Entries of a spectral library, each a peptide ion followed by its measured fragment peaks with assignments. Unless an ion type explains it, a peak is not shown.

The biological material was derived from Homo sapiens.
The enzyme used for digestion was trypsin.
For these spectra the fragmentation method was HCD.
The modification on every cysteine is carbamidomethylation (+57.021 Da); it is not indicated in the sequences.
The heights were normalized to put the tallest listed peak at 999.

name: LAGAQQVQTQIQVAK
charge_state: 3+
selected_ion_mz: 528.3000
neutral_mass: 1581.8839
masses: [157.134,569.305,185.129,787.469,558.363,129.103,147.113,915.528,441.250,445.278,898.507,424.220,218.151,228.135,317.219,242.151,130.087,897.520,996.581,257.125,230.114,129.066,356.192,428.252,385.186,200.139,212.105]
heights: [999,868,847,741,699,619,563,500,428,395,394,369,368,358,235,224,222,222,172,146,144,143,137,124,105,101,84]
ion: ["a2+","b6+","b2+","y7+","y5+","y1-H2O+","y1+","y8+","b5+","y4+","y8-NH3+","b5-NH3+","y2+","int. QV","y3+","b3+","y1-NH3+","y8-H2O+","y9-H2O+","int. QQ","int. QT","int. AG","int. QQV","y4-NH3+","int. GAQQ","y2-H2O+","int. QT-H2O"]
P(correct): 90%